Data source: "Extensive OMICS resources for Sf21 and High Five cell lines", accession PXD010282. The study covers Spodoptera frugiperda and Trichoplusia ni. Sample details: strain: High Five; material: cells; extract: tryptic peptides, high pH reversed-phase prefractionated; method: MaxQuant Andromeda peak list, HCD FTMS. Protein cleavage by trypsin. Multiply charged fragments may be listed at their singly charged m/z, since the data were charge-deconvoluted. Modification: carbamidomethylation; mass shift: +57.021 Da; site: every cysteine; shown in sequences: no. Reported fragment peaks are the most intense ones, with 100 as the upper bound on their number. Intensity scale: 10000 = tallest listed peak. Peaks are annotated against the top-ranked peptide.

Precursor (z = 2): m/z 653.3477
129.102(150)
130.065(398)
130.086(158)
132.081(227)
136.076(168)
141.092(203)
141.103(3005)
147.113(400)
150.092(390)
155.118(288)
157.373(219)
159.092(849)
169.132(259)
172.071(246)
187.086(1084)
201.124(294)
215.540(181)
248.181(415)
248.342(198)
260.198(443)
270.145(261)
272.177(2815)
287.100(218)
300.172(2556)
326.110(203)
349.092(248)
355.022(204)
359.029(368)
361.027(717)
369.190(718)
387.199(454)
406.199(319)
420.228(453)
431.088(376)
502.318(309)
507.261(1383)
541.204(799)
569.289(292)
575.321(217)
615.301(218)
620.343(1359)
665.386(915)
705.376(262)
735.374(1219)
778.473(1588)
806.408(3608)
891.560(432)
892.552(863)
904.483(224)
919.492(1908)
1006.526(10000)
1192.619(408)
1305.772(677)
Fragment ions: y(1)-H2O at 129.10; y(1)-NH3 at 130.09; y(1) at 147.11; imm. W at 159.09; int. SI at 201.12; y(2) at 260.20; a(2) at 272.18; b(2) at 300.17; b(3)-H2O at 369.19; b(3) at 387.20; y(3) at 420.23; y(4) at 507.26; y(5) at 620.34; y(6) at 735.37; y(7) at 806.41; y(8) at 919.49; y(9) at 1006.53; y(10) at 1192.62
Interpretation: LWSIADLSCLK
Match probability: 0.99
Modified residues: only the fixed ones; Matched intensity: 63%; Bond coverage: 10 of 10; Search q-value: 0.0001; Neutral mass: 1304.681 Da